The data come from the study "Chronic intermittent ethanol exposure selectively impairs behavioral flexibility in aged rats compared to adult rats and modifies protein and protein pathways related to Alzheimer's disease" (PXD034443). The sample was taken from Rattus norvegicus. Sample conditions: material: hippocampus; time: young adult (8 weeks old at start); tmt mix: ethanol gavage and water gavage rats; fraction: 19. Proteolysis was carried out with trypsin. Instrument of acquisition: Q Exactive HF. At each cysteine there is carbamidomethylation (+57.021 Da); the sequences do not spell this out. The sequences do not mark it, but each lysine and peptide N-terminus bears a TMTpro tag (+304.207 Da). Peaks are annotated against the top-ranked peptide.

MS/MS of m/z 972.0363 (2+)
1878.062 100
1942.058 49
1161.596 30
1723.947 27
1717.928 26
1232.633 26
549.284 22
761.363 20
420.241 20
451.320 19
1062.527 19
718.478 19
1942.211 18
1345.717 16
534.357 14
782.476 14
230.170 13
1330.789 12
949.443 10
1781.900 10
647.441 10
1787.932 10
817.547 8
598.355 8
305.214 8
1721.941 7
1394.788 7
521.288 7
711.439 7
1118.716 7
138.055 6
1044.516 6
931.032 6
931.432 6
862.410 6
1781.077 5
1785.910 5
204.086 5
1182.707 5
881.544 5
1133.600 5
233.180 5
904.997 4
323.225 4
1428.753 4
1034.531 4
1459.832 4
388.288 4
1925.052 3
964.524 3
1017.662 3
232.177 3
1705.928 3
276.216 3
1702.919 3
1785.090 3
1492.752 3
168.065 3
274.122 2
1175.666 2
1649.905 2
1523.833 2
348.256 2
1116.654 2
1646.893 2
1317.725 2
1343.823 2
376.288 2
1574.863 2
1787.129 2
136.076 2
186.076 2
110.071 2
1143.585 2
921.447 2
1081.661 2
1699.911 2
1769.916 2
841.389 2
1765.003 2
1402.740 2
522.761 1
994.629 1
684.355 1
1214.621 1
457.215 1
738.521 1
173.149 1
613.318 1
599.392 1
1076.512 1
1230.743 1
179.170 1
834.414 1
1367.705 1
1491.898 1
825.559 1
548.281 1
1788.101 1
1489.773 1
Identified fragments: 305.21: tag ion | 420.24: b1 | 451.32: y1 | 521.29: a2 | 534.36: y2-CH4SO | 549.28: b2 | 598.36: y2 | 613.32: PDTSLV internal | 647.44: y3-CH4SO | 711.44: y3 | 718.48: y4-CH4SO | 761.36: b4 | 782.48: y4 | 817.55: y5-CH4SO | 834.41: a5 | 862.41: b5 | 881.54: y5 | 921.45: a6 | 931.43: b6-H2O | 949.44: b6 | 994.63: y6 | 1017.66: y7-CH4SO | 1034.53: a7 | 1044.52: b7-H2O | 1062.53: b7 | 1081.66: y7 | 1118.72: y8-CH4SO | 1133.60: a8 | 1143.59: b8-H2O | 1161.60: b8 | 1182.71: y8 | 1214.62: b9-H2O | 1232.63: b9 | 1317.73: a10 | 1330.79: y10-CH4SO | 1345.72: b10 | 1394.79: y10 | 1428.75: b11-CH4SO | 1459.83: y11-CH4SO | 1492.75: b11 | 1523.83: y11
Peptide call: DEPDTSLVALM[+15.9949]K
Conf.: confident
PTMs: oxidation on M11 | Monoisotopic mass: 1942.0578 Da | Intensity explained: 49% | Backbone bonds with an ion: 10 of 11 | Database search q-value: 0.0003 | Measured neutral mass: 1942.058 Da | Residues whose order the peaks leave open: P3-D4